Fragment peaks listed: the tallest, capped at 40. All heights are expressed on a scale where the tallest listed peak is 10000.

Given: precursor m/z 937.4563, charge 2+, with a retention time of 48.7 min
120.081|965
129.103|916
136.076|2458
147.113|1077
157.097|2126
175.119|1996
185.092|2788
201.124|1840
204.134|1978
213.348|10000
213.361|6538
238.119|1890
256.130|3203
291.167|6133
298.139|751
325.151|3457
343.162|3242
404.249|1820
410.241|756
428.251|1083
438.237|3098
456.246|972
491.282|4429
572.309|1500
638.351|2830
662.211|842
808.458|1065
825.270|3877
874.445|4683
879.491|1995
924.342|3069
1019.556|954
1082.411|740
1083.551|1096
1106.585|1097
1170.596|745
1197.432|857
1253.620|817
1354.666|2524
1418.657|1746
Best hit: SPASLTM(ox)SGM(ox)AGLFSISGK (0.99)
Mods: oxidation on M7 and oxidation on M10
Chemical formula: C79H132N20O28S2
Monoisotopic mass: 1872.8961 Da
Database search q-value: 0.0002
From protein: Thioredoxin-related transmembrane protein 4 (TMX4, Q9H1E5)
Taxon: Homo sapiens
Neutral mass: 1872.898 Da
Order taken from the database: S1-P2, T6-S8, G9-M10, G12-L13
What each peak is: 147.113: y1, 204.134: y2, 291.167: y3, 404.249: y4, 491.282: y5, 638.351: y6, 808.458: y8, 879.491: y9, 1083.551: y11, 1418.657: y14, 185.092: b2, 256.130: b3, 343.162: b4, 456.246: b5, 129.103: y1-H2O, 1019.556: y11-CH4SO, 1106.585: y12-CH4SO, 1253.620: y13-CH4SO, 1354.666: y14-CH4SO, 238.119: b3-H2O, 325.151: b4-H2O, 438.237: b5-H2O, 157.097: a2, 428.251: a5, 201.124: internal-SL, 120.081: imm F

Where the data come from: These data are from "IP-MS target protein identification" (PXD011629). Recorded for this sample: material: SDS-PAGE gel band of immunoprecipitate; treatment: immunoprecipitation with monoclonal antibody; extract: antibody pull-down, in-gel digest. Digestion: trypsin. Fragmentation technique: HCD.